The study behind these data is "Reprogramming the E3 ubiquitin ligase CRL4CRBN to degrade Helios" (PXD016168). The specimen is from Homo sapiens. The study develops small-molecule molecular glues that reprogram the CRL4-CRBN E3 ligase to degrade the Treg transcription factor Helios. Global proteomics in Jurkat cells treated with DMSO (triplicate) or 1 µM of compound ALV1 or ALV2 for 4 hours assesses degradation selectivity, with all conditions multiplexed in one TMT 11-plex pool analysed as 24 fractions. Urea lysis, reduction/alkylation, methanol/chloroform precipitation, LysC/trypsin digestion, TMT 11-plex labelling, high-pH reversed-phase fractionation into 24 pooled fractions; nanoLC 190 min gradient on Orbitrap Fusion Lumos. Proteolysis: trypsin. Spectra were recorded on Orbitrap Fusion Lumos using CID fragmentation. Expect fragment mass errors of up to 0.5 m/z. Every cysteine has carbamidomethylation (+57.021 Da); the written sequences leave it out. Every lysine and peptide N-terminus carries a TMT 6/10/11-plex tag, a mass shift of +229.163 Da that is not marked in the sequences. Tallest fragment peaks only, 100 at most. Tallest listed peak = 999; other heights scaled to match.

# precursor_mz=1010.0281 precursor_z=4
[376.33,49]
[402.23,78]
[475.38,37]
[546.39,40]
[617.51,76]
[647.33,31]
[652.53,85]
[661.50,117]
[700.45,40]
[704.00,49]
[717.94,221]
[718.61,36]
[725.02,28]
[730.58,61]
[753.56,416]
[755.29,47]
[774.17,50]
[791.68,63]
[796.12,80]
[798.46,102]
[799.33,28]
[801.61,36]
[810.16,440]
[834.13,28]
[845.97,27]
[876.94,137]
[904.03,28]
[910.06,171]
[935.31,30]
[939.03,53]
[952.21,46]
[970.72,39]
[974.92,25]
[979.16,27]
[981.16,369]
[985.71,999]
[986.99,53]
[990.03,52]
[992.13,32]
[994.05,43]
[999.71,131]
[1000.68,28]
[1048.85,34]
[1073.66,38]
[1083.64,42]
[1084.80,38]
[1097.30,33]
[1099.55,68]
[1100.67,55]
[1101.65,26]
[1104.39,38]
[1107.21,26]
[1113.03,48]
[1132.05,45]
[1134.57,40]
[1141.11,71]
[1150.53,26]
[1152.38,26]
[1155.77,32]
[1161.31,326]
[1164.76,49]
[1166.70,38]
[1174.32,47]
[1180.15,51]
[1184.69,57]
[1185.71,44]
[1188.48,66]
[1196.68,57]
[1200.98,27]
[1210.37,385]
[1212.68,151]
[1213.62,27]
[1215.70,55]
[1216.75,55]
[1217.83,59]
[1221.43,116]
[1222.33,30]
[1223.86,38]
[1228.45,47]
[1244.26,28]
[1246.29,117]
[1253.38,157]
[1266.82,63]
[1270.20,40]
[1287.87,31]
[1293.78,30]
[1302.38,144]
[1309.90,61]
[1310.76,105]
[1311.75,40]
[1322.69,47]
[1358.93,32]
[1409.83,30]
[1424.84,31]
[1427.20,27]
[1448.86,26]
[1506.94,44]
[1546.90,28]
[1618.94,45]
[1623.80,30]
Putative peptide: GDPQQQSITHIAIPQEAYNAVHVSGS(+79.97)PTALAAVK (prob. 85%) / GDPQQQSITHIAIPQEAYNAVHVS(+79.97)GSPTALAAVK (prob. 10%)
The site of the modification is ambiguous.
PTMs: phosphorylation on S26 | Molecular formula: C169[13C]8H285N46[15N]2O57P | Calculated mass: 4036.0825 Da | Precursor error: +0.2 ppm | Intensity explained: 69% | Backbone bonds with an ion: 20 of 33 | Species: Homo sapiens | Neutral mass: 4036.083 Da
Fragment ions under the best match:
985.71  parent-H3PO4++++
810.16  b13++ or y15-H3PO4++
753.56  b12++
1210.37  y21++
981.16  b26-H3PO4+++
1161.31  b19++
717.94  b11++
910.06  b23+++
1253.38  y23-H3PO4++
1212.68  y11-H3PO4+
1302.38  y23++
876.94  b22+++
999.71  y8+
1246.29  b21++
661.50  b10++
1221.43  b33+++
1310.76  y11+
652.53  b10-H2O++
402.23  b2+
617.51  y4+
1266.82  y22++
730.58  y5+
1309.90  y24-H3PO4++
1217.83  y22-H3PO4++
1196.68  b20++
1184.69  b9+
376.33  y1+
1185.71  b9+ isotope
1083.64  b8+
546.39  y3+
1223.86  y10+
475.38  y2+
801.61  y6+
1358.93  y24++
1409.83  y12+
1546.90  y13+
1000.68  y8+ isotope
1213.62  y11-H3PO4+ isotope
1448.86  y13-H3PO4+